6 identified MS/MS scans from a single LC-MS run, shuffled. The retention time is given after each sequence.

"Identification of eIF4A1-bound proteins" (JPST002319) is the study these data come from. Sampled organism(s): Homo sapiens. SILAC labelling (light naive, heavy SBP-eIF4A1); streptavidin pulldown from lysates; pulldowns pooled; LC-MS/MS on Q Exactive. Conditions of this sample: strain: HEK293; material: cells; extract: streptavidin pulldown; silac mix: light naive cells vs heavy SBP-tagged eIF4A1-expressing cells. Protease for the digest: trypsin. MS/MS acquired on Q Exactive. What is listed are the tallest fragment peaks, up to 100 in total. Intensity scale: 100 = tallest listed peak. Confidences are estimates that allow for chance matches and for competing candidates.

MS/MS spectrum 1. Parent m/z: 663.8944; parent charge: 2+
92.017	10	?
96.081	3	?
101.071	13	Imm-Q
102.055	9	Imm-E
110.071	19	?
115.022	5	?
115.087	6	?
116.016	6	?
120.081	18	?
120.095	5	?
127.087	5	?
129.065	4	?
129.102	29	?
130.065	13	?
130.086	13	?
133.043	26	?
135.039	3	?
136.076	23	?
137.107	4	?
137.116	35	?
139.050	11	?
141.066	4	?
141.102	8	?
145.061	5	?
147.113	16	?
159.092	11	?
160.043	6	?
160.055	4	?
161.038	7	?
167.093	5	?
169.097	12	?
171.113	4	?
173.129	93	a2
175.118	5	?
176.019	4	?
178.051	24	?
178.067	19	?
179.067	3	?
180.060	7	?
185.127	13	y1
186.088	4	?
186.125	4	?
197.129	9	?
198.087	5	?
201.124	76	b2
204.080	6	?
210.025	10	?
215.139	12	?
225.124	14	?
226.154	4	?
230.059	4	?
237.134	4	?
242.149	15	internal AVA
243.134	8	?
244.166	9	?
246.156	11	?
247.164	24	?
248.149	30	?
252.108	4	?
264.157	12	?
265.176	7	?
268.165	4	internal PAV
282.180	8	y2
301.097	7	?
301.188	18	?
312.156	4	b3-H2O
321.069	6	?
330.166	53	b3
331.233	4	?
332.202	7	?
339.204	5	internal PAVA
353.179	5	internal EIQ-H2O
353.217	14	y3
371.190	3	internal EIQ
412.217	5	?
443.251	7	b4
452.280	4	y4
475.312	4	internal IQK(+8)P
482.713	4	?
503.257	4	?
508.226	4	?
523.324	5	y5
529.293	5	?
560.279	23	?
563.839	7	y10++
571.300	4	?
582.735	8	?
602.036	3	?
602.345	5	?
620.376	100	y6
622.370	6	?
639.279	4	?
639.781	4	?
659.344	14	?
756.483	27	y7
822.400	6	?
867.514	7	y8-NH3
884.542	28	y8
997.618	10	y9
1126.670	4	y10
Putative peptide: SLEIQK(+8)PAVAPR(+10) (99%)
Eluted at 45.9 min

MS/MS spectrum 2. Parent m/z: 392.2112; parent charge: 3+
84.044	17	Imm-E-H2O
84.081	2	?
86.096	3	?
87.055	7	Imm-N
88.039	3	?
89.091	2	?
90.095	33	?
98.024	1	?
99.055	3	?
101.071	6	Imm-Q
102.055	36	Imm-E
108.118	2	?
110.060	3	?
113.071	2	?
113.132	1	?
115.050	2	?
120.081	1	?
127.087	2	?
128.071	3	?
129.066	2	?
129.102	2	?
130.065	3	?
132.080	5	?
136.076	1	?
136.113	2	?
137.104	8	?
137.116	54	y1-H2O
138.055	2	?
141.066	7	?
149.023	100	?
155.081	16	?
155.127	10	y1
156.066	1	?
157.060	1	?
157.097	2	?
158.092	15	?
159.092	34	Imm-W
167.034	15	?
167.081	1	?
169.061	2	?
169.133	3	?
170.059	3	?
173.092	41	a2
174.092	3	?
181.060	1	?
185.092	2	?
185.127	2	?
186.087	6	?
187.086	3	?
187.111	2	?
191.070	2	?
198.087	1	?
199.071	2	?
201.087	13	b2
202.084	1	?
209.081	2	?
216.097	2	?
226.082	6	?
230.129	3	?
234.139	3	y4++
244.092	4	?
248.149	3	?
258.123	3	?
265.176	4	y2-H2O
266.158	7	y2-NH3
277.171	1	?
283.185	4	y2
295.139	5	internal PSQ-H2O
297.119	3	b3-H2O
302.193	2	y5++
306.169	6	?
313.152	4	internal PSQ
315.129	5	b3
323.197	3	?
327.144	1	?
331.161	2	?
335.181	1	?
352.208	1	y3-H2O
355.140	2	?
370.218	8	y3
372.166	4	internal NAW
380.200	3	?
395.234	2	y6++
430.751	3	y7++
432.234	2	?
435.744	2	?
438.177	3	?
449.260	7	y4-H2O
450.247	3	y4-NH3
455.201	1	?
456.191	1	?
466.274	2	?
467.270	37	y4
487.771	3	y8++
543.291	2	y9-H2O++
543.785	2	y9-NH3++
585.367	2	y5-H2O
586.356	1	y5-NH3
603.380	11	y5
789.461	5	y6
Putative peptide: AENAWK(+8)PSQK(+8) (99%)
Eluted at 26.8 min

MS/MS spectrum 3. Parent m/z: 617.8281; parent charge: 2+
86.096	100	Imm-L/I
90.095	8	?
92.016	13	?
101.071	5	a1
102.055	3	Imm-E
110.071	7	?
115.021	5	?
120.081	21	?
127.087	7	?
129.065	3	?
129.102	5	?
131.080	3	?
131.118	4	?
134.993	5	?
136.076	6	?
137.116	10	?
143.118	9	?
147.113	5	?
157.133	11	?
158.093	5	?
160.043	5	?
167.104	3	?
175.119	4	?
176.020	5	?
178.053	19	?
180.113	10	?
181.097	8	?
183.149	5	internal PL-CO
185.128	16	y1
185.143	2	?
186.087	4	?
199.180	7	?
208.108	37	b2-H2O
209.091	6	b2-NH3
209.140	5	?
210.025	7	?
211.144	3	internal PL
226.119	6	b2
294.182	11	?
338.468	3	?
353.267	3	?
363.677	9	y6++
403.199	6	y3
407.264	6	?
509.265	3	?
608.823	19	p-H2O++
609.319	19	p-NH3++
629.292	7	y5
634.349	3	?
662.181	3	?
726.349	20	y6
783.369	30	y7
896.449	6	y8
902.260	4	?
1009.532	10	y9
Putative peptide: QPLLGPPESMR(+10) (99%)
Eluted at 56.0 min

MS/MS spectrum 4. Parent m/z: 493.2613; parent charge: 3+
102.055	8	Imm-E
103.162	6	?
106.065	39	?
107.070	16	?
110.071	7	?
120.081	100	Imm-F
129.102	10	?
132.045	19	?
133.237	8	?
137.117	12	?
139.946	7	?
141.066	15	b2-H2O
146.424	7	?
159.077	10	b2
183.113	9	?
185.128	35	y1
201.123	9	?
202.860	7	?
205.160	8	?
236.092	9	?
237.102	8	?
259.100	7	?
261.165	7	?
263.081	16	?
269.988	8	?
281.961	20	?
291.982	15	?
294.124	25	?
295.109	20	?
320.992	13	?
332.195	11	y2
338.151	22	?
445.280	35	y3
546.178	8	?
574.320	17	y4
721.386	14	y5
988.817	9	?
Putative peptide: GTQGVVTNFEIFR(+10) (99%)
Eluted at 76.3 min

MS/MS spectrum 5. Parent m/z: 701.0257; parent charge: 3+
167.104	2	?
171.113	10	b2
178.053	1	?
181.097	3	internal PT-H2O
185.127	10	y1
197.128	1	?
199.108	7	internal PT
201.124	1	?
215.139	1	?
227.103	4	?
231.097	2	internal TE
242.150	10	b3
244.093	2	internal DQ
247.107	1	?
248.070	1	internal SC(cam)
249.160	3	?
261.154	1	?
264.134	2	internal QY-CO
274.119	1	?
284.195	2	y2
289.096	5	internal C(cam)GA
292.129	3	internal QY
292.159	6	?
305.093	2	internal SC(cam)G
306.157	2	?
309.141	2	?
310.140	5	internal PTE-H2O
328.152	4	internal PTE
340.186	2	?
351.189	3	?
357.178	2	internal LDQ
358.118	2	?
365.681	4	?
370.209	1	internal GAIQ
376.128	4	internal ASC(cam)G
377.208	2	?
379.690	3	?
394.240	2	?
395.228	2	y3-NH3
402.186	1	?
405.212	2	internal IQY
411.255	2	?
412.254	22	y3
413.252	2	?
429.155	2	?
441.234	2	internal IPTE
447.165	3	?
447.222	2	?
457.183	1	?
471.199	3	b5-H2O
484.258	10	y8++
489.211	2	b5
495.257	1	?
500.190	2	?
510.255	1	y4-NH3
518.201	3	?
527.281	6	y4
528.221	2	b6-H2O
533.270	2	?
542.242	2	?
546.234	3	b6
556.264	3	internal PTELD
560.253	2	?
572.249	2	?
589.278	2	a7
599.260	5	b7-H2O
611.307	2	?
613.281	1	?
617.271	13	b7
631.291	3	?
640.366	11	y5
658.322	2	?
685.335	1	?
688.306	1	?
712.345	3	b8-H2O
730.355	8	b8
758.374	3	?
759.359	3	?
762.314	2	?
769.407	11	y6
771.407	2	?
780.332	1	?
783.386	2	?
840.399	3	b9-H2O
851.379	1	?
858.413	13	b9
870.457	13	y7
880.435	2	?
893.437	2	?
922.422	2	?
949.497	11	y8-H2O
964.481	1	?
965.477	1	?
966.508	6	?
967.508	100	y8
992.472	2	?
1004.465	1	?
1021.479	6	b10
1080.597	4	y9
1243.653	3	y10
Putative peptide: VAASC(cam)GAIQYIPTELDQVR(+10) (99%)
Eluted at 77.0 min

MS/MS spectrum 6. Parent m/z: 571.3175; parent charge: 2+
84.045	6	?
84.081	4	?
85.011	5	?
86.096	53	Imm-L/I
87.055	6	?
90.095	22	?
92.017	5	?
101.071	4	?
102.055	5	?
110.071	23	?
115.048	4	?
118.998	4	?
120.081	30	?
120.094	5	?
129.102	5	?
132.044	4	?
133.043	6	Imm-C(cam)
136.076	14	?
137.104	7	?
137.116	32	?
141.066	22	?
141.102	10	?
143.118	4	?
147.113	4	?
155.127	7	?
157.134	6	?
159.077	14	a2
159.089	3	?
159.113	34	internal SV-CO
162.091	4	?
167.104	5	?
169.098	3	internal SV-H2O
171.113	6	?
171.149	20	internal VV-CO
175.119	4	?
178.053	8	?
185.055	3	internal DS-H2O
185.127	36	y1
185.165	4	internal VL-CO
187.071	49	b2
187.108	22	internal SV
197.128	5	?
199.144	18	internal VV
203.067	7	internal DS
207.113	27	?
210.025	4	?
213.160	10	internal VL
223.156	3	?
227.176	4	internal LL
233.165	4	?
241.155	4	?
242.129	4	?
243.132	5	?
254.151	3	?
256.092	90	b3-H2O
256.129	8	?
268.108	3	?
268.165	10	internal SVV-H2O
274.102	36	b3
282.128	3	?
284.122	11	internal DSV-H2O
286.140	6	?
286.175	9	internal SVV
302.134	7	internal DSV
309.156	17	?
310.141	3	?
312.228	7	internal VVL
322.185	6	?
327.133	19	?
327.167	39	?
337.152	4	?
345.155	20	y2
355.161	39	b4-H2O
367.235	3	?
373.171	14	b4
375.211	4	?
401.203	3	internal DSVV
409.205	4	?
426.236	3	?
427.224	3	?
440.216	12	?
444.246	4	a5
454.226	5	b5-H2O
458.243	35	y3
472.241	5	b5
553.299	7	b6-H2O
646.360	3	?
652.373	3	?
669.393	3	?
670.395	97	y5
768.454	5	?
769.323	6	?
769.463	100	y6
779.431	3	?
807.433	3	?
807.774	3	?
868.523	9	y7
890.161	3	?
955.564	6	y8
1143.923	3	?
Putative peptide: ADSVVVLLC(cam)R(+10) (99%)
Eluted at 66.0 min